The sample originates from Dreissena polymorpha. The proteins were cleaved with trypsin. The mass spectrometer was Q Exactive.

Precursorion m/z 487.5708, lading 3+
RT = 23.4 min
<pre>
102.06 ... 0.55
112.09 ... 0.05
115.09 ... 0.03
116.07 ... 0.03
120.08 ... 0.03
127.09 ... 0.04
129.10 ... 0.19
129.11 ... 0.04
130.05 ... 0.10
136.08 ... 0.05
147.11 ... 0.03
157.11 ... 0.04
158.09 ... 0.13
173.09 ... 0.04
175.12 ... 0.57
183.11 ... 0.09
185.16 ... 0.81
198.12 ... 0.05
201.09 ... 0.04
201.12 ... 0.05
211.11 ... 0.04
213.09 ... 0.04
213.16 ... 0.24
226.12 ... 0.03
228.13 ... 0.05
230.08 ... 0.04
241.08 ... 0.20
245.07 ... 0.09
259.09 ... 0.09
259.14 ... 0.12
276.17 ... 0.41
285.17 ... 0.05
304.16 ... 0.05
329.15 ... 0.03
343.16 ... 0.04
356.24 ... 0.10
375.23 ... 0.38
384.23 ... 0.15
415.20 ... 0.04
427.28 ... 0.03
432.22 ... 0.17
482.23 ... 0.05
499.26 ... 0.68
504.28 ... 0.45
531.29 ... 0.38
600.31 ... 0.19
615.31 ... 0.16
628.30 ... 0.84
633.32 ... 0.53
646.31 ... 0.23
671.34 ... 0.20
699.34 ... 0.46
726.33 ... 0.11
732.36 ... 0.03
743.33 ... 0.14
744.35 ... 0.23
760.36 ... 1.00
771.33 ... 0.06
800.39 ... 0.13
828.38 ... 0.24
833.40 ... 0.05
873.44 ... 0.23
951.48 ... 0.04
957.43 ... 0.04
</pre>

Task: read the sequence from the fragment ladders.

The neutral mass of the precursor (m/z 487.5708, 3+) is 1459.691 Da.

Take water plus a proton (19.018) as the start and read the y series from the C-terminus:
y1 175.12: +156.10 = R
y2 276.17: +101.05 = T
y3 375.23: +99.06 = V
y4 504.28: +129.05 = E
y5 633.32: +129.04 = E
y7 833.40: +200.08 = maybe A + E; order not shown
Gap from the last y ion to MH+: 627.30 = residues not identified by this step

With a proton (1.007) as the starting point, the b ladder from the N-terminus reads:
b2 285.17: +284.16 = maybe Q + R; order not shown
b3 384.23: +99.06 = V
b4 499.26: +115.03 = D
b5 628.30: +129.04 = E
b6 699.34: +71.04 = A
b7 828.38: +129.04 = E
b8 957.43: +129.05 = E

Reading, N- to C-terminus: (284.16 Da)VDEAEEEVTR (unresolved stretches are given as masses).

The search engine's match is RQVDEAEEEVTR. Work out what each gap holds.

284.16 = RQ (calculated 284.160)
The whole peptide comes to 1459.690 Da, against 1459.691 measured.

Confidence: very high
Annotated peaks: 102.06: Imm-E; 112.09: Imm-R-NH3; 129.11: a1; 157.11: y1-H2O; 158.09: y1-NH3; 173.09: internal EA-CO; 175.12: y1; 183.11: internal VT-H2O; 201.09: internal EA; 201.12: internal VT; 228.13: internal QV; 241.08: internal EE-H2O; 245.07: internal DE; 259.09: internal EE; 259.14: y2-NH3; 276.17: y2; 285.17: b2; 343.16: internal QVD; 356.24: a3; 375.23: y3; 384.23: b3; 482.23: b4-NH3; 499.26: b4; 504.28: y4; 600.31: a5; 615.31: y5-H2O; 628.30: b5; 633.32: y5; 671.34: a6; 699.34: b6; 744.35: y6-H2O; 800.39: a7; 828.38: b7; 833.40: y7; 957.43: b8
Another precursor seems to contribute: VLNDVQER, charge 2, m/z 486.76; its peaks: 213.16: b2; 304.16: y2; 432.22: y3; 531.29: y4; 646.31: y5; 760.36: y6; 873.44: y7